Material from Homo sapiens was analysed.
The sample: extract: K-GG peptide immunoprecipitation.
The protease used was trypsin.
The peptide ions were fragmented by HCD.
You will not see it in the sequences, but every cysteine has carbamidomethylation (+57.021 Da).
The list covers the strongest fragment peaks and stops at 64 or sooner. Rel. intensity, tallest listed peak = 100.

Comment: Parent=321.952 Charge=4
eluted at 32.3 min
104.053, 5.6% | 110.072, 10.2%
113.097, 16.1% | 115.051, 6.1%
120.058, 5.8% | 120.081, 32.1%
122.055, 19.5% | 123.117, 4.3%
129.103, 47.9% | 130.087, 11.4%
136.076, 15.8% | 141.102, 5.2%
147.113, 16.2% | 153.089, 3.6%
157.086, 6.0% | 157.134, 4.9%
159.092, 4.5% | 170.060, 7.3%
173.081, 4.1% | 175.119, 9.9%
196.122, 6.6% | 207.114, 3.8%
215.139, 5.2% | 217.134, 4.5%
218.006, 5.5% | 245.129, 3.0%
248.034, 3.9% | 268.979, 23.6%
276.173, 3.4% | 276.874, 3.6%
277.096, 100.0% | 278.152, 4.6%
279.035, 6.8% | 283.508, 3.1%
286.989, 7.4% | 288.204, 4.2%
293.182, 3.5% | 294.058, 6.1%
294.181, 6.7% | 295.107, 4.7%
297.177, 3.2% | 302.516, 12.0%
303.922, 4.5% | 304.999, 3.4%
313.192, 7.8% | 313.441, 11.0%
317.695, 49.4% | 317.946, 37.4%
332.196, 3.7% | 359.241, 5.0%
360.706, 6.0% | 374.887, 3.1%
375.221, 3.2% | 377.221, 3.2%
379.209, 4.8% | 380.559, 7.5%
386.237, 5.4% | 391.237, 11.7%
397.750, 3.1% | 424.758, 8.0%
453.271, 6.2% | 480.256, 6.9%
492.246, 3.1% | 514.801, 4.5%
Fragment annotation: y1 +K 147.113; y2 +F 294.181; y3 +P 391.237; y3(2+) 196.122; y6(2+) +FKK 397.750; y8(2+) +FS 514.801; y9(3+) +K 386.237; b2(2+) +KK 129.103; y1-NH3 130.087; y2-H2O 276.173; b6-NH3(2+) 375.221; p-NH3(4+) 317.695; imm(F) 120.081; p-NH3(4+) isotope 317.946
Proposed peptide: KKFSFKKPFK
Reliability: firm
Other candidates: -
Mods: none; Matched intensity: 36%; Backbone bonds with an ion: 6 of 9; Protein: MARCKS-related protein (MARCKSL1, P49006); Location: 90-99; Observed mass: 1283.779 Da